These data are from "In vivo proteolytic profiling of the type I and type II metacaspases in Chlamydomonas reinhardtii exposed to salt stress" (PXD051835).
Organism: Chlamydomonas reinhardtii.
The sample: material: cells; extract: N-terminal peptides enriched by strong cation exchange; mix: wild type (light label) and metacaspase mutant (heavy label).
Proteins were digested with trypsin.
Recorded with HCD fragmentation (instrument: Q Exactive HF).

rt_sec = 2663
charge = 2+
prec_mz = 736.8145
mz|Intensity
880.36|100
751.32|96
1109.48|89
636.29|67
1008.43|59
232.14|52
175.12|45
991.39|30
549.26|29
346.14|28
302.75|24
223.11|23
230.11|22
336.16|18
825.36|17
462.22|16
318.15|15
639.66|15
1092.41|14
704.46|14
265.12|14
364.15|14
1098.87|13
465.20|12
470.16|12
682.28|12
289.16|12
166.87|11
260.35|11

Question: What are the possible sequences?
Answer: (+42.01)-ASYTQEDSSTEGR (0.99)

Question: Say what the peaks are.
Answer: y1 at 175.12, TQ internal at 230.11, y2 at 232.14, a3 at 336.16, b3-H2O at 346.14, b3 at 364.15, y4 at 462.22, b4 at 465.20, y5 at 549.26, y6 at 636.29, y7 at 751.32, y8 at 880.36, y9-NH3 at 991.39, y9 at 1008.43, y10 at 1109.48